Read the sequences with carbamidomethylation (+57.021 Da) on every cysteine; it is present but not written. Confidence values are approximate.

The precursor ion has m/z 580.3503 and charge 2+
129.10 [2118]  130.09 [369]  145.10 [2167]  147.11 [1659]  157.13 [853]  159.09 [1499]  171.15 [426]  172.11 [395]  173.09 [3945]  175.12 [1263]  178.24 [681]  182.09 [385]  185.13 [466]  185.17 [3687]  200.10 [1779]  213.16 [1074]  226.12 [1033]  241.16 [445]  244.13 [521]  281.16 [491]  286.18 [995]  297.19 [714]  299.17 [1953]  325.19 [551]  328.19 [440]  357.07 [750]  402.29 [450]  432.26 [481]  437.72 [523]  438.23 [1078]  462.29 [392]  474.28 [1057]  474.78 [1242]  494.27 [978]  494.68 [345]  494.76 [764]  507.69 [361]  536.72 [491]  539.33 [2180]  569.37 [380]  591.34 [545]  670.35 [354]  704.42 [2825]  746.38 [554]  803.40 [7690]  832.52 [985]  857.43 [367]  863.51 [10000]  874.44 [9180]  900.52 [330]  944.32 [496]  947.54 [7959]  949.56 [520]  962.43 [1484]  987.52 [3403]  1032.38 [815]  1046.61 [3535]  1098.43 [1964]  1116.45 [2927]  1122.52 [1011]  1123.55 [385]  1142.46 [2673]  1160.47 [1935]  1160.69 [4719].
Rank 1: IVDKLETTLK
Estimated probability: 99%
Mods: none
Elemental formula: C52H94N12O17
Explained intensity: 26%
Bond coverage: 7 of 9
Species: Trichoplusia ni
Observed mass: 1158.686 Da
Order not fixed by the main ion series: T7-L9
Explained peaks:
129.10: y1-H2O+
130.09: y1-NH3+
147.11: y1+
185.17: a2+
213.16: b2+
328.19: b3+
462.29: y4+
474.28: y8++
474.78: y8++ 13C
569.37: b5+
591.34: y5+
704.42: y6+
832.52: y7+
947.54: y8+
1046.61: y9+

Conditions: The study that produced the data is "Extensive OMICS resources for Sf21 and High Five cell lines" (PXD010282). Species listed for the study: Spodoptera frugiperda and Trichoplusia ni. The sample: strain: High Five; material: cells; extract: tryptic peptides, high pH reversed-phase prefractionated; method: MaxQuant Andromeda peak list, HCD FTMS. The peptides result from digestion with trypsin. Fragment peaks have been charge-reduced to 1+ wherever their charge could be determined.